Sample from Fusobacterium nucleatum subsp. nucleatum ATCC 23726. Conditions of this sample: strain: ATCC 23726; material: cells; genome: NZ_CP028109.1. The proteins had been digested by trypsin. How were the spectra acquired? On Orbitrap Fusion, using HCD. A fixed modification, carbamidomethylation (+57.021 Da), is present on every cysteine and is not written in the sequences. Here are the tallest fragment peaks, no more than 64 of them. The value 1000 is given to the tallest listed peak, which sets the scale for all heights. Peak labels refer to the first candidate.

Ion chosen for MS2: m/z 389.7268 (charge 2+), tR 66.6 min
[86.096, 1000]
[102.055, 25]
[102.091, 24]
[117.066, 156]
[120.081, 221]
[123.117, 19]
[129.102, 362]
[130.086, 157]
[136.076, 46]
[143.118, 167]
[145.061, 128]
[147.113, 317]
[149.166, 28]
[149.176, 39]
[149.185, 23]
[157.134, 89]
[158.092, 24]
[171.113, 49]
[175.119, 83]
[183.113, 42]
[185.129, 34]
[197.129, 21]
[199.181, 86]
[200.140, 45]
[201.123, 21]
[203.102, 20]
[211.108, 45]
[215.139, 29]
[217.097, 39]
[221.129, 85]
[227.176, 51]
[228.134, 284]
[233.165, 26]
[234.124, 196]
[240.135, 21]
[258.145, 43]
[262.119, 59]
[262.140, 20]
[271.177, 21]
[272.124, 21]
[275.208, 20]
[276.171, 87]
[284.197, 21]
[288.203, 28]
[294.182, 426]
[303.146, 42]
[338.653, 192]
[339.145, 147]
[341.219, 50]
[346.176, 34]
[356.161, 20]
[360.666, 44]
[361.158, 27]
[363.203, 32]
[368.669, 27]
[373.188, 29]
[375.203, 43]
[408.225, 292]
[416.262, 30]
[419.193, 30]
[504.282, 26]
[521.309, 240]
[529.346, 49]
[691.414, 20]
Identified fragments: 86.096: Imm-L/I, 117.066: a2, 120.081: Imm-F, 129.102: y1-H2O, 130.086: y1-NH3, 143.118: internal-GI-CO, 145.061: b2, 147.113: y1, 171.113: internal-GI, 199.181: internal-II-CO, 200.140: internal-IN-CO, 227.176: internal-II, 228.134: internal-IN, 234.124: internal-NF-CO, 240.135: b3-H2O, 258.145: b3, 262.119: internal-NF, 276.171: y2-H2O, 284.197: internal-GII, 294.182: y2, 341.219: internal-IIN, 375.203: internal-INF, 408.225: y3, 504.282: y4-NH3, 521.309: y4, 691.414: y6
Suggested sequence: SGIINFK - near certain
Mods: none; Molecular formula: C36H59N9O10; Intensity explained: 74%; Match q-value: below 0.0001; Protein match: Autotransporter beta-domain protein (HMPREF0397_0488, D5RBA3); Protein positions: 873-879; Protein's organism: Fusobacterium nucleatum; Residues the ladder does not order: none